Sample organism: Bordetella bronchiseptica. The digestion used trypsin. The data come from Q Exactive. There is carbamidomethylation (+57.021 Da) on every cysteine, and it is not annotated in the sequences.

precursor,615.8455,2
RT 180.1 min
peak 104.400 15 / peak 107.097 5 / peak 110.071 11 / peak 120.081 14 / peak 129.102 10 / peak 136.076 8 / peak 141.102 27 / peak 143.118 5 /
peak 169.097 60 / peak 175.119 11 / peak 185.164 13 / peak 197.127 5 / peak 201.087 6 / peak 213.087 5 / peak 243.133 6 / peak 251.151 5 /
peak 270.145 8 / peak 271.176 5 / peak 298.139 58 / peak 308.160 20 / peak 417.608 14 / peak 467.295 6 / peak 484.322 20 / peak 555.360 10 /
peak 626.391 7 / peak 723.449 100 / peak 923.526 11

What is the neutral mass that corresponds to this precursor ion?
Multiplying (m/z − 1.00728) by 2 gives a neutral mass of 1229.676 Da.

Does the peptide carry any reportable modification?
Yes, the following: cyclisation to pyroglutamate on the N-terminus.

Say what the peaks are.
175.119 → y1
484.322 → y4
555.360 → y5
626.391 → y6
723.449 → y7
923.526 → y9
308.160 → b3
271.176 → y2-NH3
467.295 → y4-NH3
141.102 → int PA-CO
169.097 → int PA
197.127 → int VP
201.087 → int AE
298.139 → int PAE

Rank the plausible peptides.
* (pyro)-QVPAEPAAPVLR	99%